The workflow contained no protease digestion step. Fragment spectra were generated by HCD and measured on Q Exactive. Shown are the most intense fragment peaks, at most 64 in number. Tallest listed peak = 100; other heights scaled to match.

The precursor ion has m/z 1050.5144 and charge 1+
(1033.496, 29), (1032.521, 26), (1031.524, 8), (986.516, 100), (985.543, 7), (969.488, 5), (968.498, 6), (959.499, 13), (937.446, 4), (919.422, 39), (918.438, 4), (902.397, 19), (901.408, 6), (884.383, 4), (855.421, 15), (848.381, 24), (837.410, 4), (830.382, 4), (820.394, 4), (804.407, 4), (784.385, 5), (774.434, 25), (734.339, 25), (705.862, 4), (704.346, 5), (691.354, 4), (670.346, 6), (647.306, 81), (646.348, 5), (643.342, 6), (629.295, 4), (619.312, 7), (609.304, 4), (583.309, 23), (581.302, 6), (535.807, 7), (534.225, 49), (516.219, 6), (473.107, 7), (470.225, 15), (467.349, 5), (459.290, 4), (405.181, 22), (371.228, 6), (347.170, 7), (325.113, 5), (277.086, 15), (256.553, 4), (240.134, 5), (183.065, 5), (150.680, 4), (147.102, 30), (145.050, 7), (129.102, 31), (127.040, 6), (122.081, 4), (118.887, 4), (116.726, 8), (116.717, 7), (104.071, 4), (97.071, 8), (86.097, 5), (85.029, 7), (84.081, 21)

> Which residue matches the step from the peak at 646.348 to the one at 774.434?
Here the gap is 128.086, a match for lysine (K) with its residue mass of 128.095.

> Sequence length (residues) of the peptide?
9 residues long.

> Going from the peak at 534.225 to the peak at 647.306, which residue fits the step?
A gap of 113.081 fits leucine or isoleucine (L/I), residue mass 113.084.

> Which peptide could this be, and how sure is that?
{"M(ox)EKEISNAL": "very strong, 99%"}

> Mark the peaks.
986.516 = precursor-CH4SO, 647.306 = b5, 534.225 = b4, 919.422 = b8, 1033.496 = precursor-NH3, 734.339 = b6, 774.434 = y7, 848.381 = b7, 583.309 = b5-CH4SO, 405.181 = b3, 84.081 = imm K-NH3, 902.397 = b8-NH3, 470.225 = b4-CH4SO, 277.086 = b2, 855.421 = b8-CH4SO, 619.312 = a5, 371.228 = int(KEI), 670.346 = b6-CH4SO, 901.408 = b8-H2O, 516.219 = b4-H2O, 86.097 = imm L/I, 784.385 = b7-CH4SO, 646.348 = y6, 830.382 = b7-H2O, 629.295 = b5-H2O

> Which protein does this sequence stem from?
Sentrin-specific protease 2 (SENP2, Q9HC62), residues 372 to 380.